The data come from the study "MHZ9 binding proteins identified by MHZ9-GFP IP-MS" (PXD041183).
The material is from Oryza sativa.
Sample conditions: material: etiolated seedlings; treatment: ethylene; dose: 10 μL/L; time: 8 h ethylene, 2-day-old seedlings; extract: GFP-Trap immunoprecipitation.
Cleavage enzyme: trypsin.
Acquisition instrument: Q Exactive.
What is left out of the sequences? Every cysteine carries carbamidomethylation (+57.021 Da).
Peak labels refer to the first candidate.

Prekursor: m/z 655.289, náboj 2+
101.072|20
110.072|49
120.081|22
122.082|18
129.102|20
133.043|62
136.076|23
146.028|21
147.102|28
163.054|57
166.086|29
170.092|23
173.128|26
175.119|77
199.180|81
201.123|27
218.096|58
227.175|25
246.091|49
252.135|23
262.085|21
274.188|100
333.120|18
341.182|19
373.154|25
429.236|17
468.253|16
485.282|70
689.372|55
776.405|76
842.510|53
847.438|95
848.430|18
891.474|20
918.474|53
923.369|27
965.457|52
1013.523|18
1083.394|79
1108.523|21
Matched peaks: 175.12 [y1], 274.19 [y2], 923.37 [y7], 1083.39 [y8], 227.18 [b2], 199.18 [a2], 101.07 [imm Q], 133.04 [imm C(cam)]
Match: LICCDQMDVR, probability 70% / something else, probability 30%